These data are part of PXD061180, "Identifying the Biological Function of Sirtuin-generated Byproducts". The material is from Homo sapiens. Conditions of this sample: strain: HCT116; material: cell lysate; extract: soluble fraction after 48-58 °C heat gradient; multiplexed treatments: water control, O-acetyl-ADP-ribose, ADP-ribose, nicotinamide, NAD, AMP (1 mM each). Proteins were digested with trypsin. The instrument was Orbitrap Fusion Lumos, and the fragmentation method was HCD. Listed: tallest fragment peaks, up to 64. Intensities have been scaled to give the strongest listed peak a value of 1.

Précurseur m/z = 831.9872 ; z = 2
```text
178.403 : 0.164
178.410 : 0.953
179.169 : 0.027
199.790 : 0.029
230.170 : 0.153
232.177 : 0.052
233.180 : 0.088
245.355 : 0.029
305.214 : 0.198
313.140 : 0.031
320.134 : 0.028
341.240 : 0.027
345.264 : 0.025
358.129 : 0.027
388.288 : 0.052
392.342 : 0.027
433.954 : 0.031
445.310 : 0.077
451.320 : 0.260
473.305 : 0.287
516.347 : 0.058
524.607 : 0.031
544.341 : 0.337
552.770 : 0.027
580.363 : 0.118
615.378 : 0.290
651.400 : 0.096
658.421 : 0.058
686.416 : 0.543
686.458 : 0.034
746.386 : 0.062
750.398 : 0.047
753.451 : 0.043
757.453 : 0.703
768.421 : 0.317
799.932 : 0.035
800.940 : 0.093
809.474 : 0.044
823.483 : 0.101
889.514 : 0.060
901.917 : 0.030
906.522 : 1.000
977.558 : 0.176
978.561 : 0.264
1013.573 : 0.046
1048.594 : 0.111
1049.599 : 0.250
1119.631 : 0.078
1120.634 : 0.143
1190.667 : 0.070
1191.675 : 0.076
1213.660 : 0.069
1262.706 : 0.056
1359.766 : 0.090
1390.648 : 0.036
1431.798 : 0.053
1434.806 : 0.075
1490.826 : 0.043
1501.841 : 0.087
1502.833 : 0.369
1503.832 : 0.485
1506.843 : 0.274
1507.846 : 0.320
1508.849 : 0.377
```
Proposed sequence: (tmtpro)-PAAAAAPGTAEK(tmtpro) (confident, 99%)
Mods: a TMTpro tag on the N-terminus and a TMTpro tag on K12 | Calculated monoisotopic mass: 1661.9598 Da | Mass error: +0.0 ppm | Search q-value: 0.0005 | Protein: Serpin H1 (SERPINH1, P50454) | Residues: 24-35 | Measured neutral mass: 1661.960 Da | Residues the ladder does not order: P1-A2, G8-T9
Peak labels:
```text
178.403 : 0.164 "unknown"
178.410 : 0.953 "unknown"
179.169 : 0.027 "unknown"
199.790 : 0.029 "unknown"
230.170 : 0.153 "unknown"
232.177 : 0.052 "unknown"
233.180 : 0.088 "unknown"
245.355 : 0.029 "unknown"
305.214 : 0.198 "cleaved tag"
313.140 : 0.031 "unknown"
320.134 : 0.028 "unknown"
341.240 : 0.027 "unknown"
345.264 : 0.025 "unknown"
358.129 : 0.027 "unknown"
388.288 : 0.052 "unknown"
392.342 : 0.027 "unknown"
433.954 : 0.031 "unknown"
445.310 : 0.077 "a2"
451.320 : 0.260 "y1"
473.305 : 0.287 "b2"
516.347 : 0.058 "a3"
524.607 : 0.031 "unknown"
544.341 : 0.337 "b3"
552.770 : 0.027 "unknown"
580.363 : 0.118 "y2"
615.378 : 0.290 "b4"
651.400 : 0.096 "y3"
658.421 : 0.058 "a5"
686.416 : 0.543 "b5"
686.458 : 0.034 "unknown"
746.386 : 0.062 "unknown"
750.398 : 0.047 "unknown"
753.451 : 0.043 "unknown"
757.453 : 0.703 "b6"
768.421 : 0.317 "unknown"
799.932 : 0.035 "unknown"
800.940 : 0.093 "unknown"
809.474 : 0.044 "y5"
823.483 : 0.101 "unknown"
889.514 : 0.060 "unknown"
901.917 : 0.030 "unknown"
906.522 : 1.000 "y6"
977.558 : 0.176 "y7"
978.561 : 0.264 "unknown"
1013.573 : 0.046 "unknown"
1048.594 : 0.111 "y8"
1049.599 : 0.250 "unknown"
1119.631 : 0.078 "y9"
1120.634 : 0.143 "unknown"
1190.667 : 0.070 "y10"
1191.675 : 0.076 "y10 isotope"
1213.660 : 0.069 "unknown"
1262.706 : 0.056 "unknown"
1359.766 : 0.090 "unknown"
1390.648 : 0.036 "unknown"
1431.798 : 0.053 "unknown"
1434.806 : 0.075 "unknown"
1490.826 : 0.043 "unknown"
1501.841 : 0.087 "unknown"
1502.833 : 0.369 "unknown"
1503.832 : 0.485 "unknown"
1506.843 : 0.274 "unknown"
1507.846 : 0.320 "unknown"
1508.849 : 0.377 "unknown"
```